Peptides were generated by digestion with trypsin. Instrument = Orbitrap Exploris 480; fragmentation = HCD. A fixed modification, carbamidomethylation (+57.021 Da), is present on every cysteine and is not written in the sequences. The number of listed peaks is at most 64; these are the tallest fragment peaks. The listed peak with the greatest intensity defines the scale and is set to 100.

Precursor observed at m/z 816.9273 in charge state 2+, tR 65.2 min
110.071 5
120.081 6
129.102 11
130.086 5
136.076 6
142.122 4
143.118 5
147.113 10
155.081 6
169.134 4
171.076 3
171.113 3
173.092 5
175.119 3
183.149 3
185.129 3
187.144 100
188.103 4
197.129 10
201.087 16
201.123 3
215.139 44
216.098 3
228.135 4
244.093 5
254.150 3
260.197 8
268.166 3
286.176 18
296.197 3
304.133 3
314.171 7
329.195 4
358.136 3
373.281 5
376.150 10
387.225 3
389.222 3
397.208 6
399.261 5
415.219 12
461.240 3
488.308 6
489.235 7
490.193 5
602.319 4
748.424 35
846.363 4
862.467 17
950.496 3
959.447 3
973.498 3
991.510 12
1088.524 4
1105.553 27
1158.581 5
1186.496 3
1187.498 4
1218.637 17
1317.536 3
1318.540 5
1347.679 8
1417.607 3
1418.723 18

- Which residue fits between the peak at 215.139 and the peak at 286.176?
  A gap of 71.037 fits alanine (A), residue mass 71.037.

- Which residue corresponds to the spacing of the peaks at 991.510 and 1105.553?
  A gap of 114.043 fits asparagine (N), residue mass 114.043.

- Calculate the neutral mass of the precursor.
  The neutral mass is 1631.840 Da, from (m/z − 1.00728) × 2.

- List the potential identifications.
  TIAELNENPYDILK
Probability: 99%

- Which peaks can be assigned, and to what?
  147.113 (y1), 260.197 (y2), 373.281 (y3), 488.308 (y4), 748.424 (y6), 862.467 (y7), 991.510 (y8), 1105.553 (y9), 1218.637 (y10), 1347.679 (y11), 1418.723 (y12), 215.139 (b2), 286.176 (b3), 415.219 (b4), 129.102 (y1-H2O), 130.086 (y1-NH3), 973.498 (y8-H2O), 1088.524 (y9-NH3), 197.129 (b2-H2O), 268.166 (b3-H2O), 397.208 (b4-H2O), 187.144 (a2), 387.225 (a4), 173.092 (int. AE-CO), 185.129 (int. IA), 201.087 (int. AE), 216.098 (int. NE-CO), 228.135 (int. LN), 244.093 (int. NE), 314.171 (int. IAE), 358.136 (int. NEN), 376.150 (int. PYD), 489.235 (int. PYDI), 490.193 (int. NPYD), 602.319 (int. PYDIL), 136.076 (imm(Y))

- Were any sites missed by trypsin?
  None were missed.

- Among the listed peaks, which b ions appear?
  b2, b3 and b4.

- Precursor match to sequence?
  Error -0.4 ppm vs. calculated m/z 816.9276.

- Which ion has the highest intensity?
  At m/z 187.144: a2, corresponding to the first 2 residues (TI), charge 1+, minus CO.